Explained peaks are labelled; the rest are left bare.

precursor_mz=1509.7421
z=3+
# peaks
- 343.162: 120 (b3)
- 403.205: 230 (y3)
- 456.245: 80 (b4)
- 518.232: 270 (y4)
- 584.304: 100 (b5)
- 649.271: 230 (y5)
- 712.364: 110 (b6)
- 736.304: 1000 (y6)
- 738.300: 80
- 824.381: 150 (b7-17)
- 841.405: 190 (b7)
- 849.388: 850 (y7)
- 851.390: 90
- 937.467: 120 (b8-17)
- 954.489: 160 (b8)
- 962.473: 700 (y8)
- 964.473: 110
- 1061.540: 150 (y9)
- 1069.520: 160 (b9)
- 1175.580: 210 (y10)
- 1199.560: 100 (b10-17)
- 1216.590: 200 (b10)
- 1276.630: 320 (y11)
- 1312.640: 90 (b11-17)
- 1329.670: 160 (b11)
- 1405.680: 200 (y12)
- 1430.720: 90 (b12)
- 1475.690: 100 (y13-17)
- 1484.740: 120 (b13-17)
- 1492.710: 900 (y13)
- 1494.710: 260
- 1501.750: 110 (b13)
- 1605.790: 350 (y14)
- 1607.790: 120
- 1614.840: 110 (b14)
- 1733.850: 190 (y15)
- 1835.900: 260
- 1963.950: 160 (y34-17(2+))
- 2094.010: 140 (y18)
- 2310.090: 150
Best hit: LDNLQQEIDFLTALYQAELSQMQTQISETNVILSMDNNR, probability 99%
PTMs: none; Matched intensity: 88%; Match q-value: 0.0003; Taxon: Homo sapiens

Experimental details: The analysed material came from Mus musculus. Experimental condition: material: brain. The digestion used trypsin. Acquisition was done on Q Exactive.